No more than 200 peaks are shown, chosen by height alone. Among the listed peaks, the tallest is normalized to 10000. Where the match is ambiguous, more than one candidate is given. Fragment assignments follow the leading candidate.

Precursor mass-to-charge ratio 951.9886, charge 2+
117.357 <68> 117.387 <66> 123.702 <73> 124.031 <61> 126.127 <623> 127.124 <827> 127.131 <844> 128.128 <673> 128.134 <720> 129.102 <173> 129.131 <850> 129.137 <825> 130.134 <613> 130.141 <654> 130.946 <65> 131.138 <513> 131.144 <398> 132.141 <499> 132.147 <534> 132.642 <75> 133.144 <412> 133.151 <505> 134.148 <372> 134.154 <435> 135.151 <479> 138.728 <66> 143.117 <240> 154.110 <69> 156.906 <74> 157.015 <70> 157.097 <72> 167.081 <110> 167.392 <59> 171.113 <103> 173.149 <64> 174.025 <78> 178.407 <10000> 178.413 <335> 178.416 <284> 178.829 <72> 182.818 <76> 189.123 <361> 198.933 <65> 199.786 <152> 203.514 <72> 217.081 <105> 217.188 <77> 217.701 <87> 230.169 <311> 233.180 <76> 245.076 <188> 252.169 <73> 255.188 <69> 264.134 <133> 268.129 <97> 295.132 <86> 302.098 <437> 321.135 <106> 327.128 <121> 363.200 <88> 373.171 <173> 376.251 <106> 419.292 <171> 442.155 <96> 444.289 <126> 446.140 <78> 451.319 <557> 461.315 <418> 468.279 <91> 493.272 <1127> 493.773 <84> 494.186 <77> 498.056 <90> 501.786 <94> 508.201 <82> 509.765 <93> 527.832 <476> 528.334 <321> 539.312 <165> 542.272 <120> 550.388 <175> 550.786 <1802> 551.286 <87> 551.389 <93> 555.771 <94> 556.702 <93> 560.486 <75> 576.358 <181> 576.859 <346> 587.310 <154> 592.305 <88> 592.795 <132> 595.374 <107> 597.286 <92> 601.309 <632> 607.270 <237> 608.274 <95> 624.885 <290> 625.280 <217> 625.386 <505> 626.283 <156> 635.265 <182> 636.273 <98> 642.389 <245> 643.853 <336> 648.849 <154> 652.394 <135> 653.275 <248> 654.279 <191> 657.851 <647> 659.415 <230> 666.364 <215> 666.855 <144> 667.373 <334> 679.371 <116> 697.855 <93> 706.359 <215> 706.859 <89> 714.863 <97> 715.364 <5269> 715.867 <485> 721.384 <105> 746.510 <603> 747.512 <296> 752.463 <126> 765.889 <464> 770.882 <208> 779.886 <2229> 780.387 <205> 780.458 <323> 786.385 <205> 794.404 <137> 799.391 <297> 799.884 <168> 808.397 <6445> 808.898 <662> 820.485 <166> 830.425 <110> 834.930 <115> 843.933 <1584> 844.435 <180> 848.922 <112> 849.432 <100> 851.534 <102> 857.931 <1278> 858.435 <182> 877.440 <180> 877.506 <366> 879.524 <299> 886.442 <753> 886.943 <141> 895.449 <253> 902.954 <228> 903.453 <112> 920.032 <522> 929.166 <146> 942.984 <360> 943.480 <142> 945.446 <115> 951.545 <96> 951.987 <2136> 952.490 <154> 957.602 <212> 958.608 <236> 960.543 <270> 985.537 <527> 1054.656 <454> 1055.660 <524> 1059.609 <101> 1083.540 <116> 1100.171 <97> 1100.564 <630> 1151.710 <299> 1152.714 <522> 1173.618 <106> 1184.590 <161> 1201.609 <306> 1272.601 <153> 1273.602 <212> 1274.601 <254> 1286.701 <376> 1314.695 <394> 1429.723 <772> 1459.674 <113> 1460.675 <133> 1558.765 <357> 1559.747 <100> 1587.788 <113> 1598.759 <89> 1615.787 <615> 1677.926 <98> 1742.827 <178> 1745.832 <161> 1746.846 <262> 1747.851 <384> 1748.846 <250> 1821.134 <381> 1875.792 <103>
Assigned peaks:
189.123  y2 +GL
461.315  b1 +[+304.2071]-R
659.415  b3 +PT
985.537  b6 +PND
1100.564  b7 +D
550.786  b7^2+
1201.609  b8 +T
601.309  b8^2+
1314.695  b9 +L
657.851  b9^2+
1429.723  b10 +D
715.364  b10^2+
1558.765  b11 +E
779.886  b11^2+
1615.787  b12 +G
808.397  b12^2+
857.931  b13^2+ +V
886.442  b14^2+ +G
171.113  y2-18
642.389  b3-17
1083.540  b7-17
542.272  b7-17^2+
1184.590  b8-17
592.305  b8-18^2+
592.795  b8-17^2+
648.849  b9-18^2+
706.359  b10-18^2+
770.882  b11-18^2+
1598.759  b12-17
799.391  b12-18^2+
848.922  b13-18^2+
877.440  b14-18^2+
1173.618  a8
1286.701  a9
1587.788  a12
942.984  p-18^2+
951.987  p^2+
129.102  int GV-28
157.097  int GV
217.081  int DT
245.076  int DE
302.098  int DEG
327.128  int PND
442.155  int PNDD
126.127  reporter ion
127.124  reporter ion
127.131  reporter ion
128.128  reporter ion
128.134  reporter ion
129.131  reporter ion
129.137  reporter ion
130.134  reporter ion
130.141  reporter ion
131.138  reporter ion
131.144  reporter ion
132.141  reporter ion
132.147  reporter ion
133.144  reporter ion
133.151  reporter ion
134.148  reporter ion
134.154  reporter ion
135.151  reporter ion
551.286  b7^2+ isotope
706.859  b10-18^2+ isotope
715.867  b10^2+ isotope
780.387  b11^2+ isotope
808.898  b12^2+ isotope
858.435  b13^2+ isotope
886.943  b14^2+ isotope
943.480  p-18^2+ isotope
952.490  p^2+ isotope
Call: [+304.2071]-RPTPNDDTLDEGVGL
Estimated probability: 0.99
Formula: C74[13C]7H132N20[15N]2O30 | Bonds covered: 11 of 14 | Source protein: Hydroxymethylglutaryl-CoA synthase, cytoplasmic (HMGCS1, Q01581) | Residues: 469-483 | Protein's organism: Homo sapiens | Measured neutral mass: 1901.963 Da

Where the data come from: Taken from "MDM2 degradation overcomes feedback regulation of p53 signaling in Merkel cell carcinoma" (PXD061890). The analysed material came from Homo sapiens. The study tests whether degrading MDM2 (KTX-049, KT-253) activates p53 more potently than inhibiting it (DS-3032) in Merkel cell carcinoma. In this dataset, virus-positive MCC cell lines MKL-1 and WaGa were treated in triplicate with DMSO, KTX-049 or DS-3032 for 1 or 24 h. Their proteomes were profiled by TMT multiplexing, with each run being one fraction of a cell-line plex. The peptides result from digestion with trypsin. Recorded with HCD fragmentation (instrument: Orbitrap Fusion Lumos).